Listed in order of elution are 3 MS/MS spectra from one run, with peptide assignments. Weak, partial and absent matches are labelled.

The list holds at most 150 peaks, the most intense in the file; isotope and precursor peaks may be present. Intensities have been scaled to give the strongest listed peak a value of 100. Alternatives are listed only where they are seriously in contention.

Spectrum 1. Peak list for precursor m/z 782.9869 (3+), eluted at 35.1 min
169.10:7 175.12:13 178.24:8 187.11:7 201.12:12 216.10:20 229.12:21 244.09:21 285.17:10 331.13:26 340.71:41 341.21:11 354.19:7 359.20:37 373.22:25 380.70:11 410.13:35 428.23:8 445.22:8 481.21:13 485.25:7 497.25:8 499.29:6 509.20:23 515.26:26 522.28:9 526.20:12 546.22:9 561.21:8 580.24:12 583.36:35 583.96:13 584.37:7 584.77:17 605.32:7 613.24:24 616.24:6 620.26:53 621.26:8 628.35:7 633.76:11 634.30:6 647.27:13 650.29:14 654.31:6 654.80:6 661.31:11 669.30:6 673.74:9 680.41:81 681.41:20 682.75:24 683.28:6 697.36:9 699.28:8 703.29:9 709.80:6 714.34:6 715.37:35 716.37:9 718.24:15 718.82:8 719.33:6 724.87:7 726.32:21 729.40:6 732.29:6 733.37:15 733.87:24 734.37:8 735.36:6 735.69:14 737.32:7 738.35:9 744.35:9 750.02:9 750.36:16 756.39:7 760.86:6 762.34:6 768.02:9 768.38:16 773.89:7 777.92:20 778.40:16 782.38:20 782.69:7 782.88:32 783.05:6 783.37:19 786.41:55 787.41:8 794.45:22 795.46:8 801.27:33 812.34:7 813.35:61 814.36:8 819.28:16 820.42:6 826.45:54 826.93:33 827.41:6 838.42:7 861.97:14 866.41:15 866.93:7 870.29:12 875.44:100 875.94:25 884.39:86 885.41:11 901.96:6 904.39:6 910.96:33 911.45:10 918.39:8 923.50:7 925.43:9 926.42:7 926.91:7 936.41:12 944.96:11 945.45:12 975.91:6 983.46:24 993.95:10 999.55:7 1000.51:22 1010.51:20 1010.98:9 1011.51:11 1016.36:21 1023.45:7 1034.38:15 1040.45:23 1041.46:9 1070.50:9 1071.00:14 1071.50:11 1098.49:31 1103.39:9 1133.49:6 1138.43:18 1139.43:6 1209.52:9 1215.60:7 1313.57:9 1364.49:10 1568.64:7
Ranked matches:
- RQS(ph)S(ph)VTSQSQDVASLSS(ph)PSR, confident
From protein: Calcium-transporting ATPase (Atp2b2, S4R1C4); Neutral mass: 2345.939 Da
Peak assignments: 175.12 = y1, 285.17 = b2, 331.13 = internal SQD, 354.19 = b3-H3PO4, 359.20 = y3, 428.23 = y4-H3PO4, 515.26 = y5-H3PO4, 526.20 = y4, 561.21 = b9++, 613.24 = y5, 616.24 = b10-H2O++, 620.26 = b5-H3PO4, 621.26 = b5-H3PO4 M+1, 628.35 = y6-H3PO4, 633.76 = b11-H3PO4++, 673.74 = b11-H2O++, 682.75 = b11++, 715.37 = y7-H3PO4, 718.82 = b13-H3PO4++, 719.33 = b13-H3PO4++ M+1, 726.32 = y6, 732.29 = b12++, 762.34 = b14-H3PO4++, 786.41 = y8-H3PO4, 787.41 = y8-H3PO4 M+1, 801.27 = b6-H2O, 813.35 = y7, 814.36 = y7 M+1, 819.28 = b6, 884.39 = y8, 983.46 = y9, 1000.51 = y10-H3PO4, 1016.36 = b8-H2O, 1034.38 = b8, 1098.49 = y10, 1103.39 = b9-H2O, 1209.52 = y11-NH3, 1215.60 = y12-H3PO4, 1313.57 = y12, 1364.49 = b11

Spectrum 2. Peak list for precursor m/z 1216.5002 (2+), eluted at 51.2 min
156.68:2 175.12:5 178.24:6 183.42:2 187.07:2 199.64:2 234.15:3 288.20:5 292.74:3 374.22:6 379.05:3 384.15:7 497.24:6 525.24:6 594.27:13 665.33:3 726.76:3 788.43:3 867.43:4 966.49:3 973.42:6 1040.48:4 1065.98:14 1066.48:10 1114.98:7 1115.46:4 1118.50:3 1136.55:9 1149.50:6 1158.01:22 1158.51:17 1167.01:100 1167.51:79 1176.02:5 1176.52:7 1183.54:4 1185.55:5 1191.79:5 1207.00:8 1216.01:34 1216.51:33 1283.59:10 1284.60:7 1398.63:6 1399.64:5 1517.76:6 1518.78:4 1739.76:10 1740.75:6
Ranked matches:
- SDKGHS(ph)PEDDWTEFSSEEIR picked at isotope +1, probable
From protein: 480-kDa ankyrinG (Ank3, W6PPR4); Neutral mass: 2430.986 Da (M+1 peak)
Peak assignments: 175.12 = y1, 288.20 = y2, 525.24 = b5, 594.27 = b6-H3PO4, 867.43 = y7, 973.42 = y16-H3PO4++, 1065.98 = y18-H3PO4++, 1066.48 = y18-H3PO4++ M+1, 1114.98 = y18++, 1167.01 = precursor-H3PO4++, 1167.51 = precursor-H3PO4++ M+1, 1207.00 = precursor-H2O++, 1216.01 = precursor++, 1216.51 = precursor++ M+1, 1283.59 = y10, 1284.60 = y10 M+1, 1398.63 = y11, 1739.76 = y14, 1740.75 = y14 M+1

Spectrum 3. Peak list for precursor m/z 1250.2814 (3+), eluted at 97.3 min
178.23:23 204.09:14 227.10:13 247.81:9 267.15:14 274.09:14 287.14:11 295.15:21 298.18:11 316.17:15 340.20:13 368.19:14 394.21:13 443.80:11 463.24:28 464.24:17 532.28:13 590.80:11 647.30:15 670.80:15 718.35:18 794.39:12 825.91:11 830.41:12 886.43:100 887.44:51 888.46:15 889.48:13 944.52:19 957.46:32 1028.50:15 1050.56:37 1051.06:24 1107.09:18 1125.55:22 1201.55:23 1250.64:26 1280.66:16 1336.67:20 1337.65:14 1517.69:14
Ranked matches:
- FFVSVPGNVLATLNGSVLDS(ph)PSEGPGPAAPAADAEGQK picked at isotope +2, possible
- FFVS(ph)VPGNVLATLNGSVLDSPSEGPGPAAPAADAEGQK picked at isotope +2, unlikely
- FFVSVPGNVLATLNGS(ph)VLDSPSEGPGPAAPAADAEGQK picked at isotope +2, unlikely
- FFVSVPGNVLATLNGSVLDSPS(ph)EGPGPAAPAADAEGQK picked at isotope +2, unlikely
The peaks do not settle the modification site.
Neutral mass: 3747.822 Da (M+2 peak)
Peak assignments (top candidate): 267.15 = a2, 295.15 = b2, 368.19 = internal VPGN, 394.21 = b3, 463.24 = b4-H2O, 464.24 = b4-H2O M+1, 532.28 = y5, 647.30 = y6, 718.35 = y7, 830.41 = b8-H2O, 886.43 = y9, 887.44 = y9 M+1, 957.46 = y10, 1028.50 = y11, 1125.55 = y12, 1201.55 = y25++, 1336.67 = y15

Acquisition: The sample derives from Mus musculus. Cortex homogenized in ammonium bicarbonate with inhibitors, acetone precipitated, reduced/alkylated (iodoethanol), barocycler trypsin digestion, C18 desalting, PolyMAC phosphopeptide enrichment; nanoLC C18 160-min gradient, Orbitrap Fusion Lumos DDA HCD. Experimental condition: strain: C57; material: sensorimotor cortex homogenate; treatment: alpha-synuclein preformed fibrils; time: 3 months post-injection; extract: phosphopeptide enrichment (PolyMAC). Enzyme used for proteolysis: trypsin. Peptides were fragmented with HCD and the spectra were recorded on Orbitrap Fusion Lumos.